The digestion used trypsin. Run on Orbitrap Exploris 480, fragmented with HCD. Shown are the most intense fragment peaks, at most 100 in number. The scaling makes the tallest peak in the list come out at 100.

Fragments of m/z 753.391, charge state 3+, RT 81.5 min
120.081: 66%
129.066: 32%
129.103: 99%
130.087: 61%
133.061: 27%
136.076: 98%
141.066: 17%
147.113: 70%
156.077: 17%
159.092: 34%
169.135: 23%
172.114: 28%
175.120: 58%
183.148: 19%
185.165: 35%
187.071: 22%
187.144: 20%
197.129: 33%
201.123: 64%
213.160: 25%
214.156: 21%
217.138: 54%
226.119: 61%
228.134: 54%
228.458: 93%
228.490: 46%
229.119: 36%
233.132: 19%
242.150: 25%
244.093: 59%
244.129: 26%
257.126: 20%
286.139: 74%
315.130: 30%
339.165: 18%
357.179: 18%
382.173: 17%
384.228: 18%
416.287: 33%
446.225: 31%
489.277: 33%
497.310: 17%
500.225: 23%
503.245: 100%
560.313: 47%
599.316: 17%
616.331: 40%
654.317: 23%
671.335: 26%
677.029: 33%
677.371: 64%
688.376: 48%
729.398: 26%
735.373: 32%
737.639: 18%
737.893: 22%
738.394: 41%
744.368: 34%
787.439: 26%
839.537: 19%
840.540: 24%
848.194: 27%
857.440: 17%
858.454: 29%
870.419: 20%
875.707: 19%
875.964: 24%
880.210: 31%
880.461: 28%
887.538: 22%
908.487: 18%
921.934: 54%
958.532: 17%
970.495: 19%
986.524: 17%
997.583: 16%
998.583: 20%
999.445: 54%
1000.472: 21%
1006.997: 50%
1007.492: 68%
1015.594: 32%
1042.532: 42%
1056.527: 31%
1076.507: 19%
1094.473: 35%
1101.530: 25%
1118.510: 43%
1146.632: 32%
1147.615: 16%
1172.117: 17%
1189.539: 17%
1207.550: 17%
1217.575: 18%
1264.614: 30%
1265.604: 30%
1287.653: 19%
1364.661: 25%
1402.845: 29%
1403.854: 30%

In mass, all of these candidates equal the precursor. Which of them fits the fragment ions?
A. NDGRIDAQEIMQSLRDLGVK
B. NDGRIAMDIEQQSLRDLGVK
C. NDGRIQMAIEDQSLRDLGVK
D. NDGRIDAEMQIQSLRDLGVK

Chosen: A (NDGRIDAQEIMQSLRDLGVK). For the b and y ions, the match counts are 13 for A, 9 for B, 9 for C and 9 for D.

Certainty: very high
Fragment ions:
y1-H2O	129.10
y1-NH3	130.09
y1	147.11
y4	416.29
b9(2+)	500.23
b8	870.42
y8	887.54
y16(2+)	908.49
b16(2+)	921.93
y17(2+)	986.52
y9-H2O	997.58
y9-H2O M+1	998.58
b9	999.45
b18(2+)	1007.00
b18(2+) M+1	1007.49
y9	1015.59
b19(2+)	1056.53
y10	1146.63